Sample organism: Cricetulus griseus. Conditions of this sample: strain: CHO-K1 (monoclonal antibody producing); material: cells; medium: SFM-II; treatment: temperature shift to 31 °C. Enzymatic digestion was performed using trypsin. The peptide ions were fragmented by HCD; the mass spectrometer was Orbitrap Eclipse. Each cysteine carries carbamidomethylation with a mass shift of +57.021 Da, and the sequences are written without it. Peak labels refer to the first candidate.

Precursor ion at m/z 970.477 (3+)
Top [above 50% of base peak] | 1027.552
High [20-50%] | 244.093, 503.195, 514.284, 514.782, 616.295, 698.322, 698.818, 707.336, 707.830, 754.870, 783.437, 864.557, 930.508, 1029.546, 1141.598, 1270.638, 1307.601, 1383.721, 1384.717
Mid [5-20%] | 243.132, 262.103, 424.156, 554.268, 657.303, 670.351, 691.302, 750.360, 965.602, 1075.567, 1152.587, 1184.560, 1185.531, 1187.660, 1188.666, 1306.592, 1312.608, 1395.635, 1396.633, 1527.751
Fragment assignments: internal IE = 243.13 | internal EN = 244.09 | y9(2+) = 514.28 | y9(2+) 13C = 514.78 | y6 = 670.35 | b13-18(2+) = 698.32 | b13-17(2+) = 698.82 | b13(2+) = 707.34 | b14-18(2+) = 754.87 | y7 = 783.44 | y8 = 930.51 | y9 = 1027.55 | y10 = 1141.60 | b11 = 1184.56 | y11 = 1270.64 | b12 = 1312.61 | y12 = 1383.72 | y12 13C = 1384.72 | b13-18 = 1395.64 | b13-17 = 1396.63
Sequence: LGDPAEYAHMVQTIIENPFLN[Ammonia-loss]GEVIR [35%]
Neutral mass: 2908.409 Da